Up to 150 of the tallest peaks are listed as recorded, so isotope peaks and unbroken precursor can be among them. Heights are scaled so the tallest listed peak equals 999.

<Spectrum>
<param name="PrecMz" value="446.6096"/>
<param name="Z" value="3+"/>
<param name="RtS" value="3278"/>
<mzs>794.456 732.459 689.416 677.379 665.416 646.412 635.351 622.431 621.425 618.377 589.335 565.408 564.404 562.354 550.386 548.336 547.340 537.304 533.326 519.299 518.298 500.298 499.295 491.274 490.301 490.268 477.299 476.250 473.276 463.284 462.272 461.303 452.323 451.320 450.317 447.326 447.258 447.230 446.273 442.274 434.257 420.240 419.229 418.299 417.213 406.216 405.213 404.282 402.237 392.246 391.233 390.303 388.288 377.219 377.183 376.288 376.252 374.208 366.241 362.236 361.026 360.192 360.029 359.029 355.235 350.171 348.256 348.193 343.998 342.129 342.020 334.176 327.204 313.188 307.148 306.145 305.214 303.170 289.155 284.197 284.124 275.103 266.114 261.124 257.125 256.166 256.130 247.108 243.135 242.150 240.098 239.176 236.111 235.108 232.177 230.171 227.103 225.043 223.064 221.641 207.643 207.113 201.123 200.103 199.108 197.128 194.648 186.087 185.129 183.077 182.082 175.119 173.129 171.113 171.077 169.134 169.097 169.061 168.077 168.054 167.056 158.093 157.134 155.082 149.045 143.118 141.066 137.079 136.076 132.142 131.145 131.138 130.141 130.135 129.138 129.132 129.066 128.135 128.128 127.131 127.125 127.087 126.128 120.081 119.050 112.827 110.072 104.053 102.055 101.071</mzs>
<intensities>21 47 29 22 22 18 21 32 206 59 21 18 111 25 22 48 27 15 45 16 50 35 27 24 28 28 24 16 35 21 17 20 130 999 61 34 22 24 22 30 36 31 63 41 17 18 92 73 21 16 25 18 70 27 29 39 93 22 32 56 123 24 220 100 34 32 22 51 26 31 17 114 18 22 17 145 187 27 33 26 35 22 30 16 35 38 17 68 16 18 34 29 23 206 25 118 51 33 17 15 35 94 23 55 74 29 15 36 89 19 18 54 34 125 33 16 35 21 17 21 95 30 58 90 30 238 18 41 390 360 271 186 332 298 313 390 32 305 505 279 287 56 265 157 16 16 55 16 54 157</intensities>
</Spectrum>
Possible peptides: {"VAYALAQGLK[TMTpro]": "99%"}
PTMs: a TMTpro tag on K10
Calculated mass: 1336.8039 Da
Precursor mass error: +2.3 ppm
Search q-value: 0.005
Species: Arabidopsis thaliana
Fragment matches: 451.320 y(1), 564.404 y(2), 621.425 y(3), 171.113 b(2), 334.176 b(3), 405.213 b(4), 518.298 b(5), 589.335 b(6), 732.459 y(4)-NH3, 143.118 a(2), 377.219 a(4), 490.301 a(5), 256.166 int ALA, 257.125 int AQG, 306.145 int AYA, 313.188 int LAQ, 348.193 int YAL, 419.229 int AYAL, 101.071 immonium Q, 136.076 immonium Y, 305.214 tag ion, 126.128 reporter, 127.125 reporter, 127.131 reporter, 128.128 reporter, 128.135 reporter, 129.132 reporter, 129.138 reporter, 130.135 reporter, 130.141 reporter, 131.138 reporter, 131.145 reporter, 132.142 reporter, 137.079 immonium Y iso1, 307.148 int AYA iso1, 406.216 b(4) iso1, 452.323 y(1) iso1, 519.299 b(5) iso1, 565.408 y(2) iso1, 622.431 y(3) iso1

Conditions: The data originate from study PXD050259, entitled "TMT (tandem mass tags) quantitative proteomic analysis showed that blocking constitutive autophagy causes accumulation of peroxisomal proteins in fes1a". The sample was taken from Arabidopsis thaliana. Recorded for this sample: material: seedlings; medium: MS solid medium. The sample was digested using trypsin. MS instrument: Q Exactive HF | fragmentation: HCD.